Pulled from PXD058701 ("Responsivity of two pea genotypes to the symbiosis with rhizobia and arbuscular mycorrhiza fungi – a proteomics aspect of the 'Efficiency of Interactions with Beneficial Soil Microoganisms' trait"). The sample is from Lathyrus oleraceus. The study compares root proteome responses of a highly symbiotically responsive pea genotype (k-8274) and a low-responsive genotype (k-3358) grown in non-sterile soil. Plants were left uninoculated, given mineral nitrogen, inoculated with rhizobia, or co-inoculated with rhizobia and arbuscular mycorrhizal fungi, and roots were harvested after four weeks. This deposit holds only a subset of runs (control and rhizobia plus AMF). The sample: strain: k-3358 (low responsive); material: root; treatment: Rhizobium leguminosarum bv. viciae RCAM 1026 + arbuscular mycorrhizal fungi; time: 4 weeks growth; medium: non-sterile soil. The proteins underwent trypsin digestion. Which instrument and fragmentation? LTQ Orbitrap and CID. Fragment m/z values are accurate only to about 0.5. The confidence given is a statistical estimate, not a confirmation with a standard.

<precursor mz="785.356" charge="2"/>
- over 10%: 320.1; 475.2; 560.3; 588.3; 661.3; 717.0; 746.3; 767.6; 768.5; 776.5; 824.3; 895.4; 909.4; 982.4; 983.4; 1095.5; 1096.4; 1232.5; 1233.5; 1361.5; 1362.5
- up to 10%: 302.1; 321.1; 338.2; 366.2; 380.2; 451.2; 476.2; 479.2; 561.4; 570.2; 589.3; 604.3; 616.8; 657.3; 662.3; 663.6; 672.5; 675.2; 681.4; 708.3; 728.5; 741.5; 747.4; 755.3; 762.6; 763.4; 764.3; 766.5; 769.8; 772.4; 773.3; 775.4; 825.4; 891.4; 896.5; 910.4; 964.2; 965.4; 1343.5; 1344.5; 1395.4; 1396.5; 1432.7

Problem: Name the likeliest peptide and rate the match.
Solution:
  HAEHISAYGEGNER, probability 99%

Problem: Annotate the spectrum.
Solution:
982.4	y9
1232.5	y11
1095.5	y10
983.4	y9 M+1
588.3	b5
320.1	b3-H2O
776.5	precursor-H2O++
1361.5	y12
661.3	y6
475.2	y4 or b4
1233.5	y11 M+1
824.3	y7
1096.4	y10 M+1
1362.5	y12 M+1
895.4	y8
717.0	y13++
909.4	b8
560.3	a5
746.3	b7
672.5	y12-H2O++
589.3	b5 M+1
910.4	b8 M+1
338.2	b3
662.3	y6 M+1
825.4	y7 M+1
675.2	b6
896.5	y8 M+1
616.8	y11++
657.3	b6-H2O
1395.4	b13
681.4	y12++
604.3	y5
1432.7	y13
570.2	b5-H2O
747.4	b7 M+1
891.4	b8-H2O